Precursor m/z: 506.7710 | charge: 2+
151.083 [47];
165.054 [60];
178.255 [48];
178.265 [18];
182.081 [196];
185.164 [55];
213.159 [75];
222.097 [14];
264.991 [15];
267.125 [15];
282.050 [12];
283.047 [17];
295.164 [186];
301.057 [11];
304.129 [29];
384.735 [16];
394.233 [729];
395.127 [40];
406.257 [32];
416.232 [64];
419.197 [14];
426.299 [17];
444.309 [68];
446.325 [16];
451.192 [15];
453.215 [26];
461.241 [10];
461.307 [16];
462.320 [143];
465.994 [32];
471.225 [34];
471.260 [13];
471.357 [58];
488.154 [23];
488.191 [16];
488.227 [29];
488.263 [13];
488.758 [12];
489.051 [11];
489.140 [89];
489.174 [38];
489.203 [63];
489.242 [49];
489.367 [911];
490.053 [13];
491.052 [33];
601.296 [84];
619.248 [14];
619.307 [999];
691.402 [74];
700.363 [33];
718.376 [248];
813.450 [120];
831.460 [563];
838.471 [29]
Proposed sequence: SSFPTVVIY, probability 99%
PTMs: none
Calculated monoisotopic mass: 1011.5277 Da
Explained intensity: 61%
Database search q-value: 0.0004
Source protein: GPN-loop GTPase 1 (GPN1, Q9HCN4)
Location: 145-153
Protein's organism: Homo sapiens
Residues whose order the peaks leave open: P4-V6
Ions assigned:
y1+ 182.081
int(VI-CO) 185.164
int(VI) 213.159
y2+ 295.164
b3-H2O+ 304.129
y3+ 394.233
b6-H2O+ 601.296
b6+ 619.307
y6+ 691.402
b7-H2O+ 700.363
b7+ 718.376
b8-H2O+ 813.450
b8+ 831.460
y7+ 838.471

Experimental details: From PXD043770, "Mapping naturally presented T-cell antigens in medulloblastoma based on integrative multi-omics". This one is from Homo sapiens. Sample conditions: material: brain tumor tissue; clinical group: medulloblastoma; extract: HLA class I immunoprecipitation (W6/32). Digestion protocol: none (no protease). Instrument: Orbitrap Fusion Lumos, CID.